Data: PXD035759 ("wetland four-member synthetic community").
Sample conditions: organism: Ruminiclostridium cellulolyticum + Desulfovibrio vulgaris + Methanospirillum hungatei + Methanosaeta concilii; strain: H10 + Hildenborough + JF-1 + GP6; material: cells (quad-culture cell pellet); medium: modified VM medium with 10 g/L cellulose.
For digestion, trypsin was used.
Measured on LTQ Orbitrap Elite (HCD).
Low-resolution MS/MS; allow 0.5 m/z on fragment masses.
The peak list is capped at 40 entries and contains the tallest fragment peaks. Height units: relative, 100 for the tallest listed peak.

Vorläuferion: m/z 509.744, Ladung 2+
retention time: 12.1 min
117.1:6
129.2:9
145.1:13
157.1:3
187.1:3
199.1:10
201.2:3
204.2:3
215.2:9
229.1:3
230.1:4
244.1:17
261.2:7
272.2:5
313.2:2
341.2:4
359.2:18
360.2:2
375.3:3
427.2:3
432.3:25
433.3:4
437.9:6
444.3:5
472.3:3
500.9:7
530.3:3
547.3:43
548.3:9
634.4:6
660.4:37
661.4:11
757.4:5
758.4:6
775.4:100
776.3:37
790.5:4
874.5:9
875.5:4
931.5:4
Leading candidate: SGVDLDGNGGK, probability 99%
Modified residues: none
Chemical formula: C40H67N13O18
Calculated mass: 1017.4727 Da
Bond coverage: 9 of 10
Neutral mass: 1017.473 Da
Annotated peaks: 117.1 a(2)+ | 129.2 y(1)-H2O+ | 145.1 b(2)+ | 187.1 y(2)-NH3+ | 204.2 y(2)+ | 244.1 b(3)+ | 261.2 y(3)+ | 341.2 b(4)-H2O+ | 359.2 b(4)+ | 360.2 b(4)+ isotope | 375.3 y(4)+ | 432.3 y(5)+ | 433.3 y(5)+ isotope | 437.9 y(9)++ | 444.3 a(5)+ | 472.3 b(5)+ | 500.9 precursor-H2O++ | 530.3 y(6)-NH3+ | 547.3 y(6)+ | 548.3 y(6)+ isotope | 660.4 y(7)+ | 661.4 y(7)+ isotope | 757.4 y(8)-H2O+ | 775.4 y(8)+ | 776.3 y(8)+ isotope | 874.5 y(9)+ | 875.5 y(9)+ isotope | 931.5 y(10)+